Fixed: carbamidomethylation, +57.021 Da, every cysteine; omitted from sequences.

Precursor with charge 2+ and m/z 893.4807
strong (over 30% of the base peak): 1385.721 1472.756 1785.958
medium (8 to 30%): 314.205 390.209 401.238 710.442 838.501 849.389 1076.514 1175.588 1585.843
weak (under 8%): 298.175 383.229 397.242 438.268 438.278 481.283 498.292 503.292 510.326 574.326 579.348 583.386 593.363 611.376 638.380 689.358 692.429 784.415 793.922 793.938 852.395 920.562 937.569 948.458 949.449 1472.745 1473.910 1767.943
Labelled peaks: 390.21 y4; 503.29 y5; 574.33 y6; 689.36 y7; 849.39 y8; 948.46 y9; 1076.51 y10; 1175.59 y11; 1385.72 y13; 1472.76 y14; 1585.84 y15; 314.21 b3; 401.24 b4; 498.29 b5; 611.38 b6; 710.44 b7; 838.50 b8; 937.57 b9; 784.42 y15-18^2; 383.23 b4-18; 593.36 b6-18; 692.43 b7-18; 1785.96 parent; 298.18 LSP internal; 397.24 SPIV internal; 438.27 PIVQ internal
Peptide candidates:
  SLLSPIVQVCDAISGAR, near certain
Modified residues: only the fixed ones
Chemical formula: C76H132N22O25S
Theoretical neutral mass: 1784.9455 Da
Mass error: +0.8 ppm
Share of listed intensity explained: 90%
Cleavages seen: 12 of 16
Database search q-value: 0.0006
Protein: Ribonuclease Y (rny, A5FNQ7)
Residues: 413-429
Organism: Flavobacterium johnsoniae
Precursor neutral mass: 1784.947 Da
Residues whose order the peaks leave open: S1-L2, S14-R17

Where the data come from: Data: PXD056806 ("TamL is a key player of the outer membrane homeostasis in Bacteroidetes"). The sample is from Flavobacterium johnsoniae. The study asks what the TamA-like lipoprotein TamL does in the Bacteroidota Flavobacterium johnsoniae, using an IPTG-controlled TamL depletion strain. Cells were grown with IPTG (TamL expressed) or without it (TamL depleted), and outer membrane fractions and outer membrane vesicles were compared by label-free proteomics, with lipidomics and pull-downs as further analyses. Enzyme used for proteolysis: trypsin. The measurements were made on timsTOF Pro.